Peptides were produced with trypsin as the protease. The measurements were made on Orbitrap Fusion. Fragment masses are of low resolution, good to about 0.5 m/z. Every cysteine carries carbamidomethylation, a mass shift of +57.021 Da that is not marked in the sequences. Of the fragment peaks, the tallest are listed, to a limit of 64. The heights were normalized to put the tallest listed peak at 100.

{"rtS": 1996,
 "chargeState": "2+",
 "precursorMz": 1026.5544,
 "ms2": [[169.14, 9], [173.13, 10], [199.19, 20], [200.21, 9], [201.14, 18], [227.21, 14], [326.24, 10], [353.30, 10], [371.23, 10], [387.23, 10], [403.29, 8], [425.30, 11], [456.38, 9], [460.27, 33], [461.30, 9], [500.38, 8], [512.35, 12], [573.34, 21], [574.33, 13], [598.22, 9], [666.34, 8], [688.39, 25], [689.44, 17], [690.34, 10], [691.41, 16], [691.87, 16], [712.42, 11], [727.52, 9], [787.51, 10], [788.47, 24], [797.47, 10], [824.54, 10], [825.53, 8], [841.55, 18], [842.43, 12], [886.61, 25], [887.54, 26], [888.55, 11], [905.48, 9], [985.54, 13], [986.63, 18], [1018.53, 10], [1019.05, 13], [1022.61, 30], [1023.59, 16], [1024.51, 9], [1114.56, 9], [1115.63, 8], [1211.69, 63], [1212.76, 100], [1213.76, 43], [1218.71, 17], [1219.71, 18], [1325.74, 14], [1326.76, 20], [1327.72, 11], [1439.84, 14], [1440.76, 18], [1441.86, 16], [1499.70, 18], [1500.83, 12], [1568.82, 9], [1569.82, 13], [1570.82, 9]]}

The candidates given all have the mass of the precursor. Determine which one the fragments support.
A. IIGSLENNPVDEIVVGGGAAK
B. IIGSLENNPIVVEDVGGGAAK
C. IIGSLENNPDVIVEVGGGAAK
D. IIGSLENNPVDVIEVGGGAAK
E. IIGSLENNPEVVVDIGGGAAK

E, which is IIGSLENNPEVVVDIGGGAAK. Ion matches (b and y): 11 for A, 11 for B, 14 for C, 12 for D and 16 for E.

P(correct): 0.99
Fragment annotation: a2 = 199.19 | y2-NH3 = 201.14 | b2 = 227.21 | b4-H2O = 353.30 | b4 = 371.23 | y5 = 403.29 | a5 = 456.38 | y6 = 460.27 | y6 M+1 = 461.30 | y7 = 573.34 | y8 = 688.39 | b7 = 727.52 | y9 = 787.51 | b8 or y17 2+ = 841.55 | y10 = 886.61 | y11 = 985.54 | y12 = 1114.56 | y13 = 1211.69 | y14 = 1325.74 | y15 = 1439.84 | y16 = 1568.82